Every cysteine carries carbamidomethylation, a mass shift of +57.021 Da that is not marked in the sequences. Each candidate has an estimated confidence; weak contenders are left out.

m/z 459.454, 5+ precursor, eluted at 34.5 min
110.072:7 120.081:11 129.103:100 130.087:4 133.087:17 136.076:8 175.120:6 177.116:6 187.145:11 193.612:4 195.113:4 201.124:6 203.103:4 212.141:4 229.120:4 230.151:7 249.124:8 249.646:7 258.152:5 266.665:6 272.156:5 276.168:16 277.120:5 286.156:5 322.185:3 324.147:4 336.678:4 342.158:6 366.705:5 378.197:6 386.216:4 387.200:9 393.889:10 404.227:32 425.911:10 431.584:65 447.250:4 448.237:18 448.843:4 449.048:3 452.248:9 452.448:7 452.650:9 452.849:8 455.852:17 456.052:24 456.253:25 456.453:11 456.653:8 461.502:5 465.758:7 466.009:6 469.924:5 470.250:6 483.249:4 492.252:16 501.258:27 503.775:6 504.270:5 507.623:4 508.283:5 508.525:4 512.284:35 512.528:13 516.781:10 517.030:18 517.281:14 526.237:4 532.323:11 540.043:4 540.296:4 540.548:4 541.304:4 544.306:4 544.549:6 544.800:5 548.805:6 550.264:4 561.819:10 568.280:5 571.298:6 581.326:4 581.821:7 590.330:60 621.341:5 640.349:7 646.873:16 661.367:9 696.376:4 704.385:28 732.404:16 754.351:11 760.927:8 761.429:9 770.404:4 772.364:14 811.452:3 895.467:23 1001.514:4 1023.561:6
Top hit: TKGFHTTIDIGVKYAEKQTR [0.98]
Modifications: none | Molecular formula: C102H165N29O31 | Intensity explained: 62% | Protein match: Calponin-3 (CNN3, Q15417) | Protein's organism: Homo sapiens
Fragment ions: y1 (175.120), y2 (276.168), y3 (404.227), y4 (532.323), y4++ (266.665), y5 (661.367), y6 (732.404), y6++ (366.705), y7 (895.467), y7++ (448.237), y8 (1023.561), y8++ (512.284), y9++ (561.819), y10++ (590.330), y10+++ (393.889), y11++ (646.873), y11+++ (431.584), y12++ (704.385), y12+++ (469.924), y13++ (760.927), y13+++ (507.623), y14++ (811.452), y14+++ (541.304), b2 (230.151), b5 (571.298), b5++ (286.156), b6++ (336.678), b7++ (387.200), b9 (1001.514), b9++ (501.258), y3-H2O (386.216), y3-H2O++ (193.612), y5-H2O++ (322.185), y8-NH3++ (503.775), y10-H2O++ (581.326), y10-NH3++ (581.821), b2-H2O (212.141), b7-H2O++ (378.197), b9-H2O++ (492.252), precursor-H2O^5 (455.852), precursor-NH3^5 (456.052), int ID-CO (201.124), int TT (203.103), int ID (229.120), int GFH (342.158), int KGFH (470.250), immonium H (110.072), immonium F (120.081), immonium Y (136.076), precursor-NH3^5 iso1 (456.253), precursor-NH3^5 iso2 (456.453), precursor-NH3^5 iso3 (456.653), y13++ iso1 (761.429)

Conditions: The sample derives from Homo sapiens. Peptides were produced with trypsin as the protease. The fragmentation method was HCD.